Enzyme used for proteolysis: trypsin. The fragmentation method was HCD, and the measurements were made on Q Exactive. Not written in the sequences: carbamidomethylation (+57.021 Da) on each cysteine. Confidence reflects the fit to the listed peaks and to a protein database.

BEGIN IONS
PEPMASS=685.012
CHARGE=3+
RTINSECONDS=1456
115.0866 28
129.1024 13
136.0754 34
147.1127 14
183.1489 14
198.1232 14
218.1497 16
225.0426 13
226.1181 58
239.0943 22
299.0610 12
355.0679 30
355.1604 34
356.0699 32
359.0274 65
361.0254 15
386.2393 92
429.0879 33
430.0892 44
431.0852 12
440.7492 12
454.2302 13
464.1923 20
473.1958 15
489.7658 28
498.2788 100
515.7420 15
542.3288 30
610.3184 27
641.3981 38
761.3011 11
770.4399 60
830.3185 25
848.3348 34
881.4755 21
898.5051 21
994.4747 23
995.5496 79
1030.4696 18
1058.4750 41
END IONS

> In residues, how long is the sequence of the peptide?
The peptide has 18 residues.

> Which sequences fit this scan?
* YQQHGM(+15.99)SPLPQEVK(+27.99)PAAK - 85%

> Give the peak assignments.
[(129.10, "y(1)-H2O"), (136.08, "immonium Y"), (147.11, "y(1)"), (198.12, "int PQ-CO"), (218.15, "y(2)"), (226.12, "int PQ"), (355.16, "int PQE"), (386.24, "y(4)"), (440.75, "y(8)-H2O(2+)"), (454.23, "int PQEV"), (464.19, "b(8)-H2O(2+)"), (473.20, "b(8)(2+)"), (489.77, "y(9)-NH3(2+)"), (498.28, "y(9)(2+)"), (542.33, "y(5)"), (610.32, "int PQEVK(+27.99)"), (641.40, "y(6)"), (761.30, "b(6)"), (770.44, "y(7)"), (830.32, "b(7)-H2O"), (848.33, "b(7)"), (881.48, "y(8)-NH3"), (898.51, "y(8)"), (994.47, "b(9)-CH4SO"), (995.55, "y(9)"), (1030.47, "a(9)"), (1058.48, "b(9)")]

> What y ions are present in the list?
y1, y2, y4, y5, y6, y7, y8 and y9.

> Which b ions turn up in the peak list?
b6, b7, b8 and b9.

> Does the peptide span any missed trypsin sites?
Zero missed sites.

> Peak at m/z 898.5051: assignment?
You are looking at y(8) at m/z 898.5051, which corresponds to the last 8 residues (QEVKPAAK), charge 1+.